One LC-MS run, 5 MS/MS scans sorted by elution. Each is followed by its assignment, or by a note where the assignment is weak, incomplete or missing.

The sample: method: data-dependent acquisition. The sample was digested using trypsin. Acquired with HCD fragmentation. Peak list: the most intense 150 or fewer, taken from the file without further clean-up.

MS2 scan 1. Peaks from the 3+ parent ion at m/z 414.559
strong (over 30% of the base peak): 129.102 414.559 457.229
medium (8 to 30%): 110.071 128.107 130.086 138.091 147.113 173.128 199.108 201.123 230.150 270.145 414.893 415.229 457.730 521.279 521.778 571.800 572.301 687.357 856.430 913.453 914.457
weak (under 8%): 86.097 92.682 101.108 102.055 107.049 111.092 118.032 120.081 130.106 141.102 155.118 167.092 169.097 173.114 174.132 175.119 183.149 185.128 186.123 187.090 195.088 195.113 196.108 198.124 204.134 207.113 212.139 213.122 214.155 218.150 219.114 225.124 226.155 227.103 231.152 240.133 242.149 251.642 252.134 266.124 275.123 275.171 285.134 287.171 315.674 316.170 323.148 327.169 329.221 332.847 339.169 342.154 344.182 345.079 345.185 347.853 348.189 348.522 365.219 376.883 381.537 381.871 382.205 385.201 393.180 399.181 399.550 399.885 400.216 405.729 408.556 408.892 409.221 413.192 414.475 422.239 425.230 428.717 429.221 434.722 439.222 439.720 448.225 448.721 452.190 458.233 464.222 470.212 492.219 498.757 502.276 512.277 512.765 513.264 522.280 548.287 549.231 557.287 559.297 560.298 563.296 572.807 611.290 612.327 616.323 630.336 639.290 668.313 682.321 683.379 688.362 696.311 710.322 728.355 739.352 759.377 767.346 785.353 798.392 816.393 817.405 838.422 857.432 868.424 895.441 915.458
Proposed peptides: no confident match

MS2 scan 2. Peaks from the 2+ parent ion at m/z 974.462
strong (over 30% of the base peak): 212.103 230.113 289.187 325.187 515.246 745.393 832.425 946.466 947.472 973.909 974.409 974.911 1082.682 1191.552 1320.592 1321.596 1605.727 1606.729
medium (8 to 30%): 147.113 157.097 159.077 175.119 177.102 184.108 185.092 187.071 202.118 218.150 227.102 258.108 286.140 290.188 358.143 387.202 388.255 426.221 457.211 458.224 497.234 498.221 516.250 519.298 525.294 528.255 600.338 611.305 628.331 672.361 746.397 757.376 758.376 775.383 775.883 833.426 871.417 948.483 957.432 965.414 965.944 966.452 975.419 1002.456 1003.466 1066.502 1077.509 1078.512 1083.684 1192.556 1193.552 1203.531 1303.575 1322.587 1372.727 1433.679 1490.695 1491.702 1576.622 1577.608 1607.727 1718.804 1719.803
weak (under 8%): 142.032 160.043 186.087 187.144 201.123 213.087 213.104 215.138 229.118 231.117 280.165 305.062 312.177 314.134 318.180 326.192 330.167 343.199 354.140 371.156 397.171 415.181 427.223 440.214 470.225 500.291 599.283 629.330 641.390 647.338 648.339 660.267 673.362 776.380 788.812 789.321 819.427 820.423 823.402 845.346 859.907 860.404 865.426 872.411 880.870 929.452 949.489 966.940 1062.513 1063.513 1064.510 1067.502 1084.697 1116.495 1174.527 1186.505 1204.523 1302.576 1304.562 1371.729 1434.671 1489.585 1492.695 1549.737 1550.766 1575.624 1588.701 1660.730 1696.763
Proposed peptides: not identified

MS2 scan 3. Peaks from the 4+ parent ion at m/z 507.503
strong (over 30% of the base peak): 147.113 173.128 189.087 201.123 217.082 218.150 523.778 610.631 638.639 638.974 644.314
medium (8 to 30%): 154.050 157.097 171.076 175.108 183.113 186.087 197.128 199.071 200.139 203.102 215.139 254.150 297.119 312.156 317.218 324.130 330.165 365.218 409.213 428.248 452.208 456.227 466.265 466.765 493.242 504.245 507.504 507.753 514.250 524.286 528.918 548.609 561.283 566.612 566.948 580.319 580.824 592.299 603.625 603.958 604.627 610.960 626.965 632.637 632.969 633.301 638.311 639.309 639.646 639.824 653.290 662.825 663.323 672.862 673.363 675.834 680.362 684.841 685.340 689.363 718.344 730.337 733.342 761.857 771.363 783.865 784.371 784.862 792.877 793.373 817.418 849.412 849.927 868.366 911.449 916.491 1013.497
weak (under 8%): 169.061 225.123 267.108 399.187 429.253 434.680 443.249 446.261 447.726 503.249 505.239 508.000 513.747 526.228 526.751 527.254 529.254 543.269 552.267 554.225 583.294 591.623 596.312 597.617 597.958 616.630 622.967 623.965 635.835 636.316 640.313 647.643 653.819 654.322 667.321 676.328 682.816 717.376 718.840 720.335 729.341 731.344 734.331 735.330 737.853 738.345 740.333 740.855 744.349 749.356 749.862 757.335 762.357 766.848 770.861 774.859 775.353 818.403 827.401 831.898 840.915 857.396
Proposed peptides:
1) ISELSEGQIDTLRDEVAK plus an aluminium ion in place of three protons (+23.958 Da), site not determined (confidence 90%)
Identified fragments:
147.113,y1
218.150,y2
317.218,y3
446.261,y4
561.283,y5
717.376,y6
466.265,y8^2
523.778,y9^2
580.319,y10^2
672.862,y12^2
749.356,y13^2
792.877,y14^2
528.918,y14^3
849.412,y15^2
566.612,y15^3
638.639,y17^3
201.123,b2
330.165,b3
443.249,b4
868.366,b8
200.139,y2-18
428.248,y4-18
543.269,y5-18
635.835,y11-17^2
740.855,y13-17^2
783.865,y14-18^2
840.915,y15-17^2
183.113,b2-18
312.156,b3-18
173.128,a2
503.249,precursor-17^4
507.504,precursor^4
676.328,precursor^3
429.253,y4-18 13C
466.765,y8^2 13C
507.753,precursor^4 13C
508.000,precursor^4 13C2
529.254,y14^3 13C
566.948,y15^3 13C
580.824,y10^2 13C
638.974,y17^3 13C
639.309,y17^3 13C2
639.646,y17^3 13C3
673.363,y12^2 13C
749.862,y13^2 13C
784.371,y14-18^2 13C
793.373,y14^2 13C

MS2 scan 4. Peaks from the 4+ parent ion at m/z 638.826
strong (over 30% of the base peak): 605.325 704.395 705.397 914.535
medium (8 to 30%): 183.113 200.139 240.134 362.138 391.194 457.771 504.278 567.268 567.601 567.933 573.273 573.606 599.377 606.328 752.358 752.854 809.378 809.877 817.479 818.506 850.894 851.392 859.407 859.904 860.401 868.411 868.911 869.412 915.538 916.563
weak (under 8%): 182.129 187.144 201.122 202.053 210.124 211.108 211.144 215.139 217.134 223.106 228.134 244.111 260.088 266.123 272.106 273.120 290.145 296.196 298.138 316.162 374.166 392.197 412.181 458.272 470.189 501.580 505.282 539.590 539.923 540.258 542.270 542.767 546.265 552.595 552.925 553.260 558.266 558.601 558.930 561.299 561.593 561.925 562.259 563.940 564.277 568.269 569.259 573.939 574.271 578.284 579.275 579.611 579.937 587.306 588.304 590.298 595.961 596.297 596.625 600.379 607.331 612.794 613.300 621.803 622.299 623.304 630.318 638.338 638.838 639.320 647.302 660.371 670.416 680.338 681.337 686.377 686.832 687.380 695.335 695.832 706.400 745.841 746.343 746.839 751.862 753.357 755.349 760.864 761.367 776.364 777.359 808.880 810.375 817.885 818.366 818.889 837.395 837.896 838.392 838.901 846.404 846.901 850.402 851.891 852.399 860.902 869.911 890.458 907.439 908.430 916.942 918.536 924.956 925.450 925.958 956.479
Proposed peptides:
1) QVSDGVAHIH[Carbamidomethyl]ASFNNTIVTITDR (confidence 30%)
2) QVSDGVAH[Carbamidomethyl]IHASFNNTIVTITDR (confidence 5%)
Positional isomers that this scan does not fully resolve.
Identified fragments (top candidate):
290.145,y2
391.194,y3
504.278,y4
605.325,y5
704.395,y6
817.479,y7
918.536,y8
228.134,b2
630.318,b12^2
760.864,b14^2
817.885,b15^2
868.411,b16^2
579.275,b16^3
924.956,b17^2
273.120,y2-17
374.166,y3-17
686.377,y6-18
210.124,b2-18
211.108,b2-17
298.138,b3-17
412.181,b4-18
470.189,b5-17
569.259,b6-17
776.364,b8-18
777.359,b8-17
542.270,b10-18^2
578.284,b11-17^2
621.803,b12-17^2
695.335,b13-17^2
751.862,b14-18^2
752.358,b14-17^2
808.880,b15-18^2
809.378,b15-17^2
859.407,b16-18^2
859.904,b16-17^2
200.139,a2
183.113,VT-18 internal
187.144,TI-28 internal
201.122,VT internal
215.139,TI internal
260.088,SDG internal
266.123,H[Carbamidomethyl]A internal
392.197,y3 13C
505.282,y4 13C
542.767,b10-18^2 13C
579.611,b16^3 13C
606.328,y5 13C
607.331,y5 13C2
622.299,b12-17^2 13C
687.380,y6-18 13C
695.832,b13-17^2 13C
705.397,y6 13C
706.400,y6 13C2
752.854,b14-17^2 13C
753.357,b14-17^2 13C2
761.367,b14^2 13C
809.877,b15-17^2 13C
810.375,b15-17^2 13C2
860.401,b16-17^2 13C
860.902,b16-17^2 13C2
868.911,b16^2 13C
869.412,b16^2 13C2
869.911,b16^2 13C3
925.450,b17^2 13C
925.958,b17^2 13C2

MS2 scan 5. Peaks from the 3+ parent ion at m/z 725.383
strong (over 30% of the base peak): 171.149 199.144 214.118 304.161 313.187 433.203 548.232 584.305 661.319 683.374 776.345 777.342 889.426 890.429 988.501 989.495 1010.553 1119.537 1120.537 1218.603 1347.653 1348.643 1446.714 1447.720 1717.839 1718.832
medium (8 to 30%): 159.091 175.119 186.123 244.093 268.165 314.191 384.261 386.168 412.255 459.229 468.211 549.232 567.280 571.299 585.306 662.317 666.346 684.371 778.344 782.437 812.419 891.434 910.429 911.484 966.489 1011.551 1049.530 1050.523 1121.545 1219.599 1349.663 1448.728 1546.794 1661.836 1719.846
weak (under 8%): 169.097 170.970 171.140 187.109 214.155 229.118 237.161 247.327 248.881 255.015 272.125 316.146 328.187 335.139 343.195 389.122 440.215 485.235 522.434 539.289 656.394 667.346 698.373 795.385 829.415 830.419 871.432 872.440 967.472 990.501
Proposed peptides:
1) VVTVNDVVEVMVLDIDEER via the M+1 peak (confidence 85%)
2) VVTVN[Deamidated]DVVEVMVLDIDEER (confidence 5%)
The extra dalton could be deamidation or an isotope peak.
Modifications: none
Intensity explained: 56%
Residues the ladder does not order: T3-V7
Identified fragments (top candidate):
175.119,y1
304.161,y2
433.203,y3
548.232,y4
661.319,y5
776.345,y6
889.426,y7
988.501,y8
1119.537,y9
1218.603,y10
1347.653,y11
1446.714,y12
199.144,b2
171.149,a2
186.123,VN-28 internal
214.118,VN internal
229.118,VE internal
328.187,VVE internal
459.229,VEVM internal
549.232,y4 13C
662.317,y5 13C
777.342,y6 13C
778.344,y6 13C2
890.429,y7 13C
891.434,y7 13C2
1120.537,y9 13C
1121.545,y9 13C2
1219.599,y10 13C
1447.720,y12 13C
1448.728,y12 13C2